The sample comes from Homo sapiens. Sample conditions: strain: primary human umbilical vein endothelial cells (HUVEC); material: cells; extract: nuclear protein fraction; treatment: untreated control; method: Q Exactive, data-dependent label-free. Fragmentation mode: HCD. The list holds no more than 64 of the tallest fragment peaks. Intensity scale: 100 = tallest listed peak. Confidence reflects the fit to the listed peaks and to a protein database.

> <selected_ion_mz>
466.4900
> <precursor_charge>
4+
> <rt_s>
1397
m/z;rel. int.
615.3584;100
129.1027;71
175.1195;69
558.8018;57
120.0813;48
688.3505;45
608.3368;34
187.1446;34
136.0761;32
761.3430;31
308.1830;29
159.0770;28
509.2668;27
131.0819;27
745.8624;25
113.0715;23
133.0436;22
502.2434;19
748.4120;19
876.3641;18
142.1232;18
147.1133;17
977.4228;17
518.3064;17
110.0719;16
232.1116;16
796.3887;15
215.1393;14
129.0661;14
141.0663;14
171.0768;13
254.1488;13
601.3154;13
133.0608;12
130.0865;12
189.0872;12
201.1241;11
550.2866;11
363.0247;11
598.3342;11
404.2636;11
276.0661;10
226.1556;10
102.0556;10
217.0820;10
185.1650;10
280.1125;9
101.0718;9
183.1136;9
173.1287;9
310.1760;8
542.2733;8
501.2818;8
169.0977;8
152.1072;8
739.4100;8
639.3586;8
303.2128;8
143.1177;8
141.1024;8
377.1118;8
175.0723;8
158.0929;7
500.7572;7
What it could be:
1. GTLTDC(cam)VVMRDPNTKR | 90%
Calculated mass: 1861.9139 Da
Error: +9.1 ppm
Intensity explained: 56%
Bond coverage: 12 of 15
Neutral mass: 1861.931 Da
Annotation: 131.0819 -> a2; 133.0436 -> imm C(cam); 141.0663 -> b2-H2O; 158.0929 -> y1-NH3; 159.0770 -> b2; 175.1195 -> y1; 187.1446 -> TL-CO internal; 189.0872 -> TD-CO internal; 215.1393 -> TL internal; 217.0820 -> TD internal; 254.1488 -> b3-H2O; 276.0661 -> DC(cam) internal; 303.2128 -> y2; 308.1830 -> y5++; 377.1118 -> TDC(cam) internal; 404.2636 -> y3; 500.7572 -> y8-NH3++; 501.2818 -> y4-NH3; 502.2434 -> VMRD internal; 509.2668 -> y8++; 518.3064 -> y4; 550.2866 -> y9-NH3++; 558.8018 -> y9++; 598.3342 -> y5-NH3; 608.3368 -> y10++; 615.3584 -> y5; 688.3505 -> y11++; 745.8624 -> y12++; 796.3887 -> y13++